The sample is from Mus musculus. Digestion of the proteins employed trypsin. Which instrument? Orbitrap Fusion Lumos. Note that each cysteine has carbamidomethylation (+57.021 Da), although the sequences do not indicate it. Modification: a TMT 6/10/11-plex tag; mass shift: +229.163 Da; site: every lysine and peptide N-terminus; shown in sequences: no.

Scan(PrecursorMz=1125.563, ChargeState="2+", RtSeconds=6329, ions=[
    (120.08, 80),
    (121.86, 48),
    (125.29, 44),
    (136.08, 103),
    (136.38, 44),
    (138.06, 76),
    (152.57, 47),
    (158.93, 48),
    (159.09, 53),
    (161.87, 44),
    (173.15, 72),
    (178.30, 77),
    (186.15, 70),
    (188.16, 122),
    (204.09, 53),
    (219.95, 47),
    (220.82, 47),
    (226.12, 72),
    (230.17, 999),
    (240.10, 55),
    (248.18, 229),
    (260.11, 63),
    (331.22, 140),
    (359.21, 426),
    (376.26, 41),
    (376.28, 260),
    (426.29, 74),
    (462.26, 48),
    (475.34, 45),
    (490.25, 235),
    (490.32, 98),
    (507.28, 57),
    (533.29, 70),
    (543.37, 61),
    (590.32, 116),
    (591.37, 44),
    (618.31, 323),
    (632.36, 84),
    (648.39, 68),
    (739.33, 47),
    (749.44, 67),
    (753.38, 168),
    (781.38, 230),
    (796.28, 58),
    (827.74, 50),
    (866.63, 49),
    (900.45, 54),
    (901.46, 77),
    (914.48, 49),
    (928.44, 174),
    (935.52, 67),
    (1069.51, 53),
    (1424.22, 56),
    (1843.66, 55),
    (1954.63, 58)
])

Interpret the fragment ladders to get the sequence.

Taking the precursor at m/z 1125.563 with its charge of 2+, we get a neutral mass of 2249.111 Da.

The y series goes from the C-terminus, and its starting value is water plus a proton (19.018):
y1 376.28: +357.26 = K(+229.16)
y2 490.32: +114.04 = N
y3 591.37: +101.05 = T
y4 648.39: +57.02 = G
y5 749.44: +101.05 = T
y6 935.52: +186.08 = W
Taking the last y ion from MH+ leaves 1314.60 = unidentified residues

Reading the b ions from the N-terminus, with a proton (1.007) as the start:
b1 359.21: +358.20 = E with the terminal +229.16
b2 490.25: +131.04 = M
b3 618.31: +128.06 = Q
b4 781.38: +163.07 = Y
b5 928.44: +147.06 = F

The complement of y 935.52 lies 387.17 from b 928.44: unidentified residues

That gives EMQYF[387.17 Da]WTGTNK; these steps do not settle the rest.

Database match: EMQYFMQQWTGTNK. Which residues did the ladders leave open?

387.17: MQQ, 387.158 by calculation
Calculated mass 2249.101 Da; observed 2249.111 Da.

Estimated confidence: 99%
Labelled peaks:
120.08	immonium F
136.08	immonium Y
159.09	immonium W
230.17	intact tag
260.11	int(MQ)
331.22	a1+
359.21	b1+
376.28	y1+
462.26	a2+
490.25	b2+
490.32	y2+
590.32	a3+
591.37	y3+
618.31	b3+
648.39	y4+
749.44	y5+
753.38	a4+
781.38	b4+
900.45	a5+
928.44	b5+
935.52	y6+